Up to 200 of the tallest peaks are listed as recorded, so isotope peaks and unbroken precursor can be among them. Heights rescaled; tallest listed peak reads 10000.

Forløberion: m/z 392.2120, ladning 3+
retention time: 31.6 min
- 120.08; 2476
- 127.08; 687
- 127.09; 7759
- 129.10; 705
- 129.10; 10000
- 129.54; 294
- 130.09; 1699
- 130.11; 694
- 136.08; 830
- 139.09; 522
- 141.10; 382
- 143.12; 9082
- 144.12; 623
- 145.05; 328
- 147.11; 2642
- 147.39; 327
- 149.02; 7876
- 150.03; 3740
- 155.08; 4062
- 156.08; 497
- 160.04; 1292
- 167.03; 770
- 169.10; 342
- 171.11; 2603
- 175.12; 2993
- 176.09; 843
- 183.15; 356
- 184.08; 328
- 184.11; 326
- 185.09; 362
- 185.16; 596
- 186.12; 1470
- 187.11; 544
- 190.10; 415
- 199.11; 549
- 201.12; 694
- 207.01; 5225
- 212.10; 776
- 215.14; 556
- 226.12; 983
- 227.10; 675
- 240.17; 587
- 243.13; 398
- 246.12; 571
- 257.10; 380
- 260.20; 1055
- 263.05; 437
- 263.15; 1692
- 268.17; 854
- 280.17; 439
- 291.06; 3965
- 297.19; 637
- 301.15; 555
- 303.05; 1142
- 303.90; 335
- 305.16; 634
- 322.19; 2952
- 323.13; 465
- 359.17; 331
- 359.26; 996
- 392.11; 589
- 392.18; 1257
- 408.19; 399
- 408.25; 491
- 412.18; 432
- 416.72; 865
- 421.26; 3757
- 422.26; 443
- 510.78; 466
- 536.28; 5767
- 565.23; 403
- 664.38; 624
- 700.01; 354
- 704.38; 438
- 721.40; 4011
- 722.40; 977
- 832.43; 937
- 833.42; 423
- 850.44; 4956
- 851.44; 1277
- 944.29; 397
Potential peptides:
  GPGIEGKDVFR 0.99
Modifications: none; Molecular formula: C52H83N15O16; Precursor mass error: -0.0 ppm; From protein: Filamin-B (FLNB, O75369); Position in protein: 1235-1245; Organism: Homo sapiens; Measured neutral mass: 1173.614 Da; Cleavage: one end was not made by the enzyme; Order taken from the database: G1-P2
Labelled peaks: [(120.08, "imm(F)"), (127.09, "a2"), (155.08, "b2"), (175.12, "y1"), (184.11, "a3"), (212.10, "b3"), (268.17, "internal PGI"), (301.15, "internal GKD"), (305.16, "y2-17"), (322.19, "y2"), (416.72, "y7-18^2+"), (421.26, "y3"), (422.26, "y3 13C"), (510.78, "y9^2+"), (536.28, "y4"), (664.38, "y5"), (704.38, "y6-17"), (721.40, "y6"), (722.40, "y6 13C"), (832.43, "y7-18"), (850.44, "y7"), (851.44, "y7 13C")]

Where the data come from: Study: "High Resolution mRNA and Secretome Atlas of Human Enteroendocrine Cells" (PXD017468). Organism: Homo sapiens. Conditions of this sample: material: organoid conditioned medium; treatment: forskolin; dose: 10 µM; time: 24 h secretion after 5 days differentiation; extract: 10 kDa filtrate, endogenous peptides. The enzyme used for digestion was trypsin. Acquired on Q Exactive HF with HCD.